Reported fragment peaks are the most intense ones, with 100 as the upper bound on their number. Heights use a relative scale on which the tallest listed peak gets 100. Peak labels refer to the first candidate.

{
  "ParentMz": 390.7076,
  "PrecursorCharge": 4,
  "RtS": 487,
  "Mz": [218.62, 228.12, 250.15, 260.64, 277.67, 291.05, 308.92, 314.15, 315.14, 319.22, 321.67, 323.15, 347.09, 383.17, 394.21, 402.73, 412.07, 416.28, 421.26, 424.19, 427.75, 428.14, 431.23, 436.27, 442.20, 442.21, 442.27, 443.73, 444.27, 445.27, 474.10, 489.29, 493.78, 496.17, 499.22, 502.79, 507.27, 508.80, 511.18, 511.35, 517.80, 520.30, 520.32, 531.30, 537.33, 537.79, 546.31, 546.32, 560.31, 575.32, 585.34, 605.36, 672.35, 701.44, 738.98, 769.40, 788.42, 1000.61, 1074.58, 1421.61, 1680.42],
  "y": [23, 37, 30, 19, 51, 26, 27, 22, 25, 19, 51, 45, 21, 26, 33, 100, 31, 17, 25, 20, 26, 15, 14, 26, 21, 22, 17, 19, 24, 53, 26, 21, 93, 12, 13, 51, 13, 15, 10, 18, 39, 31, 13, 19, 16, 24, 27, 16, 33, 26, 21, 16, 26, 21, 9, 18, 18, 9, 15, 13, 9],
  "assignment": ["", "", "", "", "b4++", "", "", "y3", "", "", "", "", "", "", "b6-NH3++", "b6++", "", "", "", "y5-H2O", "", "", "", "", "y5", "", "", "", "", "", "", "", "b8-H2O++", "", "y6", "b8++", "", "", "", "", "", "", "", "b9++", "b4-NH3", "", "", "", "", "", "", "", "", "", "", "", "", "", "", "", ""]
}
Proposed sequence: RLQRYSLSGGGASAH
Chance of being right: 90%
Formula: C65H106N24O21
Monoisotopic mass: 1558.7964 Da
Precursor error: +3.1 ppm
Share of listed intensity explained: 28%
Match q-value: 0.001
Species: Mus musculus

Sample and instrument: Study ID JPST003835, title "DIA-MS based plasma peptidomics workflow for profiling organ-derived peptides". Organism: Mus musculus. Experimental condition: material: kidney; extract: endogenous peptide extract. These are peptides measured without any protease digest. Acquisition was done on timsTOF HT.